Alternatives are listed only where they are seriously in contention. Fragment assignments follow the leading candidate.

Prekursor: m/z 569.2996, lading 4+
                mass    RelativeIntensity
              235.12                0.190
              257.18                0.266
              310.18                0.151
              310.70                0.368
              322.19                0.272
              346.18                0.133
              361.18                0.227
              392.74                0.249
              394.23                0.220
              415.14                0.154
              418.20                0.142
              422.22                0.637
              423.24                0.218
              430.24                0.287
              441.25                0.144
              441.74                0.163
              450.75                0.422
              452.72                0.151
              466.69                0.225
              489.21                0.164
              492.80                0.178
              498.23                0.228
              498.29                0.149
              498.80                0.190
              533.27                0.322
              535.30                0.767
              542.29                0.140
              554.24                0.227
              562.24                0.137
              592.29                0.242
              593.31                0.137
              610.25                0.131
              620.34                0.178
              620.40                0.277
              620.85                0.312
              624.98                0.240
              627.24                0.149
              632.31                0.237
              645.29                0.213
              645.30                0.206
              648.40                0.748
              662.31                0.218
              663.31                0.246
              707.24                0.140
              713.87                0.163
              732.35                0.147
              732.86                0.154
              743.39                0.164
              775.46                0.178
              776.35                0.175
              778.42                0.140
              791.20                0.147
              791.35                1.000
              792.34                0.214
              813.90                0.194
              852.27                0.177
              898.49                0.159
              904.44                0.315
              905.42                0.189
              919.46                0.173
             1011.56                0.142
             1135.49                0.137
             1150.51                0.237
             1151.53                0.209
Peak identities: 394.23 (a3), 422.22 (b3), 452.72 (y7^2), 533.27 (y4), 535.30 (b4), 620.34 (b10^2), 620.40 (a5), 632.31 (y10^2), 645.29 (y5-NH3), 648.40 (b5), 662.31 (y5), 732.35 (y12^2), 732.86 (y12^2 isotope), 791.35 (y6), 813.90 (y13^2), 898.49 (b7), 904.44 (y7), 1011.56 (b8), 1150.51 (y9)
Possible sequences: {"RQHLIYSLLDMIEEDRDK": "99%"}
Chemical formula: C98H160N28O32S; Precursor error: +9.6 ppm; Share of listed intensity explained: 42%; Bond coverage: 12 of 17; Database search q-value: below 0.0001; Precursor neutral mass: 2273.169 Da; Order not fixed by the main ion series: R1-H3, D15-K18

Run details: organism=Adineta vaga. Sample conditions: material: whole animal soluble protein extract. The proteins were cleaved with trypsin. The instrument was timsTOF Pro.